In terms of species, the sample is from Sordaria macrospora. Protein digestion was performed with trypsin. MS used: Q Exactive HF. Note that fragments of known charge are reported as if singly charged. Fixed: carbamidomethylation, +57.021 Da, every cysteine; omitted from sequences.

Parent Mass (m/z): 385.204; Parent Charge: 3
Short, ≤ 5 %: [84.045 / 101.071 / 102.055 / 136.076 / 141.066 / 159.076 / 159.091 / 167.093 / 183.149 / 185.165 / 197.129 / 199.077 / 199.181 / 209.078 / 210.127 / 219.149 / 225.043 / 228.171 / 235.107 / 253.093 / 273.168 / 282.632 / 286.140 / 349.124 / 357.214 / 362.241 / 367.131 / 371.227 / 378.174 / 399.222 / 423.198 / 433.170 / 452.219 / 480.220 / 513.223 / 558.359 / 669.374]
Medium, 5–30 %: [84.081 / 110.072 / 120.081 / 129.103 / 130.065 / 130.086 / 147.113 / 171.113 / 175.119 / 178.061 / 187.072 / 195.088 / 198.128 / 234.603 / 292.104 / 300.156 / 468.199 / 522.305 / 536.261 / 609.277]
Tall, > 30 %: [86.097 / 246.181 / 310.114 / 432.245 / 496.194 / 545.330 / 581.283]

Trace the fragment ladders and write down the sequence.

Taking the precursor at m/z 385.204 with its charge of 3+, we get a neutral mass of 1152.590 Da.

Take water plus a proton (19.018) as the start and read the y series from the C-terminus:
y1 147.113: +128.095 = K
y2 246.181: +99.068 = V
y? 432.245: +186.064 = perhaps W, or A + D, or E + G (order unknown)
y? 545.330: +113.085 = L/I
Interval from the last y ion to the full peptide (MH+): 608.27 = a gap (residues unknown)

b series from the N-terminal end, starting value H+ (1.007):
b2 195.088: +194.081 = perhaps G + H (order unknown)
b3 310.114: +115.026 = D
b4 496.194: +186.080 = W
b5 609.277: +113.083 = L/I

These singly charged ions give only part of the sequence: [gap 194.081]DWLL[gap 186.064]VK. Mass does not tell L from I, so L stands for either.

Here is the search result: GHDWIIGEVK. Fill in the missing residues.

The gap of 194.081 is GH, calculated 194.080.
The gap of 186.064 is GE, calculated 186.064.
Peptide mass: 1152.593 Da (calculated).

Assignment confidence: confident, 99%
Marked peaks: 84.05 (immonium E-H2O), 84.08 (immonium K-NH3), 86.10 (immonium L/I), 102.06 (immonium E), 110.07 (immonium H), 129.10 (y(1)-H2O), 130.09 (y(1)-NH3), 147.11 (y(1)), 159.08 (internal GE-CO), 159.09 (immonium W), 167.09 (a(2)), 171.11 (internal IG), 187.07 (internal GE), 195.09 (b(2)), 228.17 (y(2)-H2O), 246.18 (y(2)), 253.09 (internal HD), 273.17 (y(5)^2+), 286.14 (internal GEV), 292.10 (b(3)-H2O), 300.16 (internal IGE), 310.11 (b(3)), 357.21 (y(3)-H2O), 399.22 (internal IGEV), 432.25 (y(4)), 468.20 (a(4)), 496.19 (b(4)), 545.33 (y(5)), 581.28 (a(5)), 609.28 (b(5))